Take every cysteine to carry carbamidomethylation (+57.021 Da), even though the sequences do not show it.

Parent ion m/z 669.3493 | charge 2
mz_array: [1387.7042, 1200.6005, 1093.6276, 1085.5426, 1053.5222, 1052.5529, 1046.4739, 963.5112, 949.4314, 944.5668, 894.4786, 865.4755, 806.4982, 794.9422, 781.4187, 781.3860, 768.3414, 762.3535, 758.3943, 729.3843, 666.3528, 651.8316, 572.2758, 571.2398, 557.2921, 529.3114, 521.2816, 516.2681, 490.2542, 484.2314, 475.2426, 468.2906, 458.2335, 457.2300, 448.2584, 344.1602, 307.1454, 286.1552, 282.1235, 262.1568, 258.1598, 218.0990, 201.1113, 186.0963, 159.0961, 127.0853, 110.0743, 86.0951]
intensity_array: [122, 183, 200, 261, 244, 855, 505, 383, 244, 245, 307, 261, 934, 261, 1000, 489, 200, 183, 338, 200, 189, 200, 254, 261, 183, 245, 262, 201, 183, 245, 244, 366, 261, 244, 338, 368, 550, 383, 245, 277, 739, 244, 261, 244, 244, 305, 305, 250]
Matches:
#1 VWSALPYTICK: 99%
Elemental formula: C63H96N14O16S
Precursor error: -0.7 ppm
Share of listed intensity explained: 25%
Source protein: Glypican-6 (GPC6, Q9Y625)
Measured neutral mass: 1336.684 Da
Peaks accounted for: 86.0951 [imm L/I], 258.1598 [a2], 286.1552 [b2], 307.1454 [y2], 521.2816 [y4], 781.3860 [y6], 894.4786 [y7], 1052.5529 [y9]

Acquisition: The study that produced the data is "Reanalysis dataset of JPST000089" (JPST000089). Organism: Homo sapiens. Cleavage enzyme: trypsin. Instrument of acquisition: TripleTOF 5600.